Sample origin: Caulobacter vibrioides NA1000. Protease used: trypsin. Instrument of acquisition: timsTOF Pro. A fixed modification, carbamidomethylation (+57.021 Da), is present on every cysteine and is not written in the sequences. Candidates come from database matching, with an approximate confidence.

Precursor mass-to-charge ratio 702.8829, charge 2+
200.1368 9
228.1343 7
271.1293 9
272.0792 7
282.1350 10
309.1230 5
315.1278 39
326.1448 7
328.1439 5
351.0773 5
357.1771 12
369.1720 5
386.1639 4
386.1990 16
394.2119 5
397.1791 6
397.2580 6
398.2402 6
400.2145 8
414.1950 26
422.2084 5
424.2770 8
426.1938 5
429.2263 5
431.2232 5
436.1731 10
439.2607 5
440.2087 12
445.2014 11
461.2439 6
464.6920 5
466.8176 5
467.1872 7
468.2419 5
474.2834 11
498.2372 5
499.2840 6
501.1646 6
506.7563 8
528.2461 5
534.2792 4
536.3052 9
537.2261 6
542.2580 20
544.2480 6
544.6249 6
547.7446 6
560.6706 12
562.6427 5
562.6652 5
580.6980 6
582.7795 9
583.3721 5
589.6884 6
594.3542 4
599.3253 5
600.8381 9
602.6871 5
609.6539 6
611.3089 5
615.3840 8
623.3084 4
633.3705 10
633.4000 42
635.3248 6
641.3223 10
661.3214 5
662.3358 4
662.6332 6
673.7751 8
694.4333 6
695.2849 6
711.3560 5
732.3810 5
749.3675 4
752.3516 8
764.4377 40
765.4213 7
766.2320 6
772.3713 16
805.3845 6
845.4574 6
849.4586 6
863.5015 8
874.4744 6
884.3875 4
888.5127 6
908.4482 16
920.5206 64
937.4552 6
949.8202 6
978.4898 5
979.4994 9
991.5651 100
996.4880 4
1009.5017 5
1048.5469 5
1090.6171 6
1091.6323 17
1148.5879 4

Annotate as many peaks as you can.
633.4000 y5; 764.4377 y6 +M; 863.5015 y7 +V; 920.5206 y8 +G; 991.5651 y9 +A; 1090.6171 y10 +V; 315.1278 b3 +ADQ; 414.1950 b4 +V; 542.2580 b6 +AG; 641.3223 b7 +V; 772.3713 b8 +M; 397.1791 b4-NH3; 623.3084 b7-H2O; 386.1990 a4; 228.1343 VAG internal

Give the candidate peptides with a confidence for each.
ADQVAGVMPLYLK, 99%